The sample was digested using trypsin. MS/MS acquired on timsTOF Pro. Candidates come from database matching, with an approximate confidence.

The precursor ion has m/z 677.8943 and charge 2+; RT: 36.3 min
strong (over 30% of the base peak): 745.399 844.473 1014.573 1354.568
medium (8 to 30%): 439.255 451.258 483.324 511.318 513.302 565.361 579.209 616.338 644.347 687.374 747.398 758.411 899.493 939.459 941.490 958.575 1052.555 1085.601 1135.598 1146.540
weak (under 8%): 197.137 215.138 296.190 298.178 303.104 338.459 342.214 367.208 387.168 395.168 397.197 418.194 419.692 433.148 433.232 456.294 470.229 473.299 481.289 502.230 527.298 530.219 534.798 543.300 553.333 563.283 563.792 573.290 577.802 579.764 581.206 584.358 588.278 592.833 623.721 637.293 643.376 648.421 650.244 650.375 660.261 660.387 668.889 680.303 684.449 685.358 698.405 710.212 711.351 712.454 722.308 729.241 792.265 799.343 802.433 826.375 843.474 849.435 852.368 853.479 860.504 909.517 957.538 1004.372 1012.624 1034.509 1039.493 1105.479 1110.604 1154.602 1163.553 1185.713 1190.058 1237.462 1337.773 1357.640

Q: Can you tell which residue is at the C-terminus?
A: R (arginine).

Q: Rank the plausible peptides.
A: GLVAGLVTMGLPAR 0.99

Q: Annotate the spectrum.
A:
m/z 456.294: y4
m/z 513.302: y5
m/z 644.347: y6
m/z 745.399: y7
m/z 844.473: y8
m/z 957.538: y9
m/z 1014.573: y10
m/z 1085.601: y11
m/z 543.300: y11(2+)
m/z 592.833: y12(2+)
m/z 511.318: b6
m/z 899.493: b10
m/z 439.255: y4-NH3
m/z 534.798: y11-NH3(2+)
m/z 483.324: a6
m/z 668.889: precursor-H2O(2+)

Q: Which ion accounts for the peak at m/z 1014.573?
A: That's y10 at m/z 1014.573, in other words the last 10 residues (GLVTMGLPAR), charge 1+.